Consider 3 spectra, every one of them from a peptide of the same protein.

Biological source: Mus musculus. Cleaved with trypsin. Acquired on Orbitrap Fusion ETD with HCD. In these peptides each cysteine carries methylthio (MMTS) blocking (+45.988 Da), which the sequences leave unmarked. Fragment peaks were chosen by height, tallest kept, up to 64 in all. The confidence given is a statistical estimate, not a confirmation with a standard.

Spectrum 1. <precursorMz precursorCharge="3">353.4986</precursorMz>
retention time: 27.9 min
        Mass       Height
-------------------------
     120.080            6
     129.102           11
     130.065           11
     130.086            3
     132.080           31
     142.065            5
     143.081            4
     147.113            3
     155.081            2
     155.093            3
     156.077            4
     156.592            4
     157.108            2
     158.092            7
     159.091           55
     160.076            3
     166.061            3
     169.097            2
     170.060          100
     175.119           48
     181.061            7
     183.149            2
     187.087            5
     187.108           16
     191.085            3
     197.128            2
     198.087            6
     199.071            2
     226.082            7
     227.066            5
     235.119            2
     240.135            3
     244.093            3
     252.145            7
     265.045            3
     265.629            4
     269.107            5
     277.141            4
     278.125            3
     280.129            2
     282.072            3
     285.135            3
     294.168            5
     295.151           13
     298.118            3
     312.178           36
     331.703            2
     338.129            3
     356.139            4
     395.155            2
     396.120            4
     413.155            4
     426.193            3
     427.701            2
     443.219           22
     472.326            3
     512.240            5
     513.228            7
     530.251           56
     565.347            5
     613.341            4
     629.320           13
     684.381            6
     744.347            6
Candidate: WQDVSMHR (prob. 99%)
Labelled peaks: y2^2 (156.592) | y1-H2O (157.108) | y1-NH3 (158.092) | Imm-W (159.091) | int VS-H2O (169.097) | y1 (175.119) | int VS (187.108) | int QD (244.093) | y4^2 (265.629) | int MH (269.107) | y2-H2O (294.168) | y2-NH3 (295.151) | b2-NH3 (298.118) | y2 (312.178) | int SMH-H2O (338.129) | int SMH (356.139) | y3-NH3 (426.193) | y7-H2O^2 (427.701) | y3 (443.219) | y4-H2O (512.240) | y4-NH3 (513.228) | y4 (530.251) | y5 (629.320) | y6 (744.347)

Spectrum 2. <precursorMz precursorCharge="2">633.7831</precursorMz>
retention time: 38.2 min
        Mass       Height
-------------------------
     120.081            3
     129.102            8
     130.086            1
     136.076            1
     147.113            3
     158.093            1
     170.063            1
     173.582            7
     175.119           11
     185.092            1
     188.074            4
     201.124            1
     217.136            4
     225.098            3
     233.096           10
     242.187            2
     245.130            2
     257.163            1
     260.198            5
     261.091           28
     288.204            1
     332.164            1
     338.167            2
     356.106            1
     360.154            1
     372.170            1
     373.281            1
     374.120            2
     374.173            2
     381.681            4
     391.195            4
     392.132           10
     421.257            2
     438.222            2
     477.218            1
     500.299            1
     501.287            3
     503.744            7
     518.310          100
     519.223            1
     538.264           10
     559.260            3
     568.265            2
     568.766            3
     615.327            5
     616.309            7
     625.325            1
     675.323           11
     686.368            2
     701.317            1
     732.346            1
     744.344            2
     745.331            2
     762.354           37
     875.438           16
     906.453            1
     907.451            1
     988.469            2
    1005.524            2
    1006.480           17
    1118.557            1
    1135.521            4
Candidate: MEMISHFSER (prob. 99%)
Labelled peaks: Imm-F (120.081) | y1-NH3 (158.093) | y1 (175.119) | int IS (201.124) | int MI-CO (217.136) | int SH (225.098) | a2 (233.096) | int MI (245.130) | b2 (261.091) | int MIS (332.164) | y5^2 (338.167) | int SHF (372.170) | b3-H2O (374.120) | int EMI (374.173) | y6^2 (381.681) | y3 (391.195) | b3 (392.132) | y7^2 (438.222) | y8^2 (503.744) | y4 (538.264) | y9-H2O^2 (559.260) | y9^2 (568.265) | y5 (675.323) | y6-H2O (744.344) | y6-NH3 (745.331) | y6 (762.354) | y7 (875.438) | y8-H2O (988.469) | y8 (1006.480) | y9 (1135.521)

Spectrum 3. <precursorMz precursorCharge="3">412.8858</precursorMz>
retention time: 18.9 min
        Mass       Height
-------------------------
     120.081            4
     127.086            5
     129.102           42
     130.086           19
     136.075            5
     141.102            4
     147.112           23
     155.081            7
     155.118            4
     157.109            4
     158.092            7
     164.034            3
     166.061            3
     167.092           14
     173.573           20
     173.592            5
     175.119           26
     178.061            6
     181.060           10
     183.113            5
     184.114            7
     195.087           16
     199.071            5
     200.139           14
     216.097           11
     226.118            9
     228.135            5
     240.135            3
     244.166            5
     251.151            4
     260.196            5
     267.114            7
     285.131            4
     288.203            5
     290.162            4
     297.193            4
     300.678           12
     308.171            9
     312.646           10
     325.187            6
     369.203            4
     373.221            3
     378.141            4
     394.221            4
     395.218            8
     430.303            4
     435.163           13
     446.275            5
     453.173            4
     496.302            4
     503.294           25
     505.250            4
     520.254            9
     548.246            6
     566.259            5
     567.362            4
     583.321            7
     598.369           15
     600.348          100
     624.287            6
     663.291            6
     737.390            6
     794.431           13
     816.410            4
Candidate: SQNLGHPGAVTR (prob. 99%)
Labelled peaks: y1-H2O (157.109) | y1-NH3 (158.092) | y1 (175.119) | b2-NH3 (199.071) | b2 (216.097) | int PGA (226.118) | int GAV (228.135) | y6^2 (300.678) | int LGH (308.171) | int PGAV (325.187) | y7^2 (369.203) | y4 (446.275) | y5 (503.294) | y6-NH3 (583.321) | y6 (600.348) | y8 (794.431)

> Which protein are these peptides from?
Histo-blood group ABO system transferase (Abo, P38649).

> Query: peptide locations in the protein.
SQNLGHPGAVTR (36-47), WQDVSMHR (160-167), MEMISHFSER (168-177).

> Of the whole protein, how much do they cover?
Sequence coverage is 9% (30 of 332 residues).